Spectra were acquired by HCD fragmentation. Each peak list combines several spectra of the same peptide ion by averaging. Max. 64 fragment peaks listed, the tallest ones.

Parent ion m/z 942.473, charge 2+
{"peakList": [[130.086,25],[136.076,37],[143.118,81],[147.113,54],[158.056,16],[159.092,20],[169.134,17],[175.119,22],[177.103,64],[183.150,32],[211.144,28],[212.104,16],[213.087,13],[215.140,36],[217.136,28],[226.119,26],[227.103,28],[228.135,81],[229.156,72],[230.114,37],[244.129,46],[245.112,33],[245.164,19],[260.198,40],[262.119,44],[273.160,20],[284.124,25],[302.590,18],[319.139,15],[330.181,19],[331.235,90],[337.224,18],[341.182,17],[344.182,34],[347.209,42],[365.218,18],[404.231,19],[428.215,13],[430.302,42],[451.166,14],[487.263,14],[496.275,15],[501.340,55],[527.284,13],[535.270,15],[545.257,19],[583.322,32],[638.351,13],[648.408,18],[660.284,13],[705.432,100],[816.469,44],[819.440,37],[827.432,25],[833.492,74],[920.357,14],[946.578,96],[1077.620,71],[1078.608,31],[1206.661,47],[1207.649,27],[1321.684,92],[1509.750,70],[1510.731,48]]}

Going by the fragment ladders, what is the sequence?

Precursor (2+) at m/z 942.473: neutral mass 1882.931 Da.

In the y series, reading runs from the C-terminus and begins at water plus a proton (19.018):
y1 147.113: +128.095 = K
y2 260.198: +113.085 = L/I
y3 331.235: +71.037 = A
y4 430.302: +99.067 = V
y5 501.340: +71.038 = A
y6 648.408: +147.068 = F
y7 705.432: +57.024 = G
y8 833.492: +128.060 = Q
y9 946.578: +113.086 = L/I
y10 1077.620: +131.042 = M
y11 1206.661: +129.041 = E
y12 1321.684: +115.023 = D
y14 1509.750: +188.066 = perhaps G + M, or S + T (order unknown)
Difference between MH+ and the last y ion: 374.19 = a gap (residues unknown)

These steps get as far as {374.19}{188.066}DEMLQGFAVALK, leaving the gaps open. Leu and Ile weigh the same, so both are written L.

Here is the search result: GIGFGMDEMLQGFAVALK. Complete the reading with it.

- GIGF: calculated 374.195, observed 374.19
- GM: calculated 188.062, observed 188.066
Its calculated mass is 1882.932 Da, and the precursor gives 1882.931.

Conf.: 99%
Fragment assignments:
147.113 → y1 +K
260.198 → y2 +L
331.235 → y3 +A
430.302 → y4 +V
501.340 → y5 +A
648.408 → y6 +F
705.432 → y7 +G
833.492 → y8 +Q
946.578 → y9 +L
1077.620 → y10 +M
1206.661 → y11 +E
1321.684 → y12 +D
1509.750 → y14 +GM
228.135 → b3 +GIG
130.086 → y1-NH3
816.469 → y8-NH3
545.257 → b6-H2O
660.284 → b7-H2O
920.357 → b9-H2O
143.118 → a2
262.119 → GFG internal
451.166 → FGMD internal
1078.608 → y10 isotope
1207.649 → y11 isotope
1510.731 → y14 isotope